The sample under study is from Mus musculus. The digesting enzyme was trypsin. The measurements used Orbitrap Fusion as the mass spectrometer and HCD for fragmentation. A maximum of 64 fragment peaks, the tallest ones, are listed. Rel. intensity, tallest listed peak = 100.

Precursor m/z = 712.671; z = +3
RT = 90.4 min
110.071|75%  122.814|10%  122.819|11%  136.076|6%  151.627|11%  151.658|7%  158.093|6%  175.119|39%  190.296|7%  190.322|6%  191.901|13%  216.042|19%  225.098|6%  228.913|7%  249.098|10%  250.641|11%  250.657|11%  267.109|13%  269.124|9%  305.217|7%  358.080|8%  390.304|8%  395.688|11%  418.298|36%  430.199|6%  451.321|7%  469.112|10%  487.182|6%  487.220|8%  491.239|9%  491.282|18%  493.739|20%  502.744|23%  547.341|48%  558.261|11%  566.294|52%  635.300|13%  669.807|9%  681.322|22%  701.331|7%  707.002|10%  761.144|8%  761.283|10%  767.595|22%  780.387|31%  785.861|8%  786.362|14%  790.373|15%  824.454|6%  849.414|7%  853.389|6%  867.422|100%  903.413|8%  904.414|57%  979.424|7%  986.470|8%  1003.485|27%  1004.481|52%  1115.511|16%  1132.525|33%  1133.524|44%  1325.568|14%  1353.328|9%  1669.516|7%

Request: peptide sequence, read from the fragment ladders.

The precursor has m/z 712.671 and charge 3+, which gives a neutral mass of 2134.991 Da.

y series | from C-terminus | start H2O + H+ (19.018):
y1 175.119: +156.101 = R
y 566.294: +391.175 = an open gap
y 681.322: +115.028 = D
y 780.387: +99.065 = V
y 867.422: +87.035 = S
y 1004.481: +137.059 = H
y 1133.524: +129.043 = E
Step from the final y ion to the whole peptide (MH+): 1002.47 = an open gap

b-ion series, N-terminus onward, starting at 1.007 (a proton):
b1 418.298: +417.291 = L/I with the terminal +304.21
b2 547.341: +129.043 = E
b3 790.373: +243.032 = Y(+79.97)
b4 904.414: +114.041 = N
b5 1003.485: +99.071 = V
b6 1132.525: +129.040 = E

The steps fix (tmtpro)-LEY(ph)NVEHSVD<gap 391.175>R, where a mass stands for residues that they leave open. L is written for L/I.

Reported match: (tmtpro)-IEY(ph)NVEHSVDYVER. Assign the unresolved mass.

YVE weighs 391.174, for the gap of 391.175.
Its calculated mass is 2134.990 Da, and the precursor gives 2134.991.

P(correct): 0.99
What each peak is: 110.07 Imm-H, 136.08 Imm-Y, 158.09 y1-NH3, 175.12 y1, 216.04 Imm-Y(ph), 225.10 int HS, 249.10 int EH-H2O, 267.11 int EH, 305.22 intact tag, 358.08 int Y(ph)N, 390.30 a1, 418.30 b1, 493.74 y8-H2O(2+), 502.74 y8(2+), 547.34 b2, 558.26 y9-H2O(2+), 566.29 y4, 635.30 b7(2+), 669.81 b8-H2O(2+), 681.32 y5, 707.00 precursor-NH3(3+), 780.39 y6, 785.86 b10(2+), 786.36 b10(2+) iso1, 790.37 b3, 849.41 y7-H2O, 867.42 y7, 904.41 b4, 1003.49 b5, 1004.48 y8, 1132.53 b6, 1133.52 y9